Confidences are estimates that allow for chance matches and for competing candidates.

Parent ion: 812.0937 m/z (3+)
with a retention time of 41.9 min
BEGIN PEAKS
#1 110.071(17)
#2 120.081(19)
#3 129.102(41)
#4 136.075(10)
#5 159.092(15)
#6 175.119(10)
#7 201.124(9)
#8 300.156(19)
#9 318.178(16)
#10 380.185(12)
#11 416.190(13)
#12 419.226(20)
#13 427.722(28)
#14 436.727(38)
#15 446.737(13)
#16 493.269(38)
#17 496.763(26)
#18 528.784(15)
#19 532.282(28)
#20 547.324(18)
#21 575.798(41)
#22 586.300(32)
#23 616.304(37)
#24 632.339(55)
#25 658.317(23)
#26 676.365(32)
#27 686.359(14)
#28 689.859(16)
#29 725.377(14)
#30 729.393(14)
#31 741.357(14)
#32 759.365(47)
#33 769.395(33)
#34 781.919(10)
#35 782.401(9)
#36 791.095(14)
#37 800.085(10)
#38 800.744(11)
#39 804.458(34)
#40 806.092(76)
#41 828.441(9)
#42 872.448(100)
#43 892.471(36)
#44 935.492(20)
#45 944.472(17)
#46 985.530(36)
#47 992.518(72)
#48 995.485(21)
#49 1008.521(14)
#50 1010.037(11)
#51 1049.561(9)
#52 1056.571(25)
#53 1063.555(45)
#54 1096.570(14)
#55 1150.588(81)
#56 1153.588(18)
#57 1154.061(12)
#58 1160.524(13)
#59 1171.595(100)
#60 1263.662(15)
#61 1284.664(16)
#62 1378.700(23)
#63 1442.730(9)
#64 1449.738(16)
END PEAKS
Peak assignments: 129.102 y1-H2O, 201.124 LS internal, 300.156 LAD internal, 318.178 y4, 380.185 b7++, 416.190 b4, 419.226 y5, 427.722 b8-H2O++, 436.727 b8++, 493.269 b9++, 496.763 y10++, 528.784 b10++, 532.282 y11++, 547.324 y6, 575.798 y12++, 586.300 b11++, 632.339 y13++, 658.317 b6, 676.365 y7, 686.359 b13++, 689.859 y14++, 725.377 y15++, 741.357 b7-H2O, 759.365 b7, 781.919 y16++, 804.458 y8, 806.092 parent-H2O+++, 872.448 b8, 935.492 y9, 944.472 b18++, 985.530 b9, 992.518 y10, 1008.521 b19++, 1010.037 y20++, 1056.571 b10, 1063.555 y11, 1150.588 y12, 1153.588 b11-H2O, 1171.595 b11, 1263.662 y13, 1284.664 b12, 1378.700 y14, 1442.730 b14, 1449.738 y15
Peptide call: SRGDLETLLADLSAGMKEKTGGGK
ID confidence: very high, 99%
Mods: none | Calculated monoisotopic mass: 2433.2533 Da | Intensity explained: 81% | Bonds covered: 16 of 23 | Taxon: Akkermansia muciniphila | Stretches of unproven order: S1-D4, L5-E6, G21-K24

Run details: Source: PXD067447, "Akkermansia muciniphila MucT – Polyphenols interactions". organism=Akkermansia muciniphila ATCC BAA-835. Conditions of this sample: strain: MucT (ATCC BAA-835); material: cells; medium: basal medium; treatment: vehicle control; time: 21 h. The peptides result from digestion with trypsin. Measured on Orbitrap Exploris 480 (HCD).